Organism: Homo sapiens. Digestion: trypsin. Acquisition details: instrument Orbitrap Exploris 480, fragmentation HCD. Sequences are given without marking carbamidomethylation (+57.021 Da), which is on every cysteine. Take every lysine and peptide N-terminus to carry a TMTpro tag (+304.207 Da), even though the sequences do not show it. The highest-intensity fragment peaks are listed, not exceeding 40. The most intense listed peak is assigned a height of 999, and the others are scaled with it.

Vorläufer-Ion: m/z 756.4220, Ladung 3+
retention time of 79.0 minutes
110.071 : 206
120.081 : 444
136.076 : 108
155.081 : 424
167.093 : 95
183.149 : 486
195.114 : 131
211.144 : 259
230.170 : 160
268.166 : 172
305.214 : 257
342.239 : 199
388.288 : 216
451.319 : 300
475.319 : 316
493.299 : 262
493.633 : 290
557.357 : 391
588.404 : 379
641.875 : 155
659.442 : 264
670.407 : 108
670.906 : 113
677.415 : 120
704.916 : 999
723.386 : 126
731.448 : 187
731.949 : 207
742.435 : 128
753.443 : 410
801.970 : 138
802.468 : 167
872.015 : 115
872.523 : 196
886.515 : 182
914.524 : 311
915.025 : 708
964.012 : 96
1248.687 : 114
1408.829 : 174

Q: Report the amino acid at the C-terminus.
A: L/I = leucine or isoleucine.

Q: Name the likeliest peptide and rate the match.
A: GLLAQGLRPES[Phospho]PPPAGPLL, confident, 99%

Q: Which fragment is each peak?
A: 268.166 int(GPL) | 305.214 cleaved tag | 342.239 y3 | 475.319 b2 | 557.357 b8++ | 588.404 b3 | 659.442 b4 | 670.407 b10++ | 670.906 b10++ 13C | 704.916 b11-H3PO4++ | 753.443 b12-H3PO4++ | 801.970 b13-H3PO4++ | 802.468 b13-H3PO4++ 13C | 914.524 b16-H3PO4++ | 1408.829 b11-H3PO4

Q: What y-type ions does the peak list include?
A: y3.

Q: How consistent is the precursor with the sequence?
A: The calculated m/z equals 756.4210; accordingly, the error equals +1.3 ppm.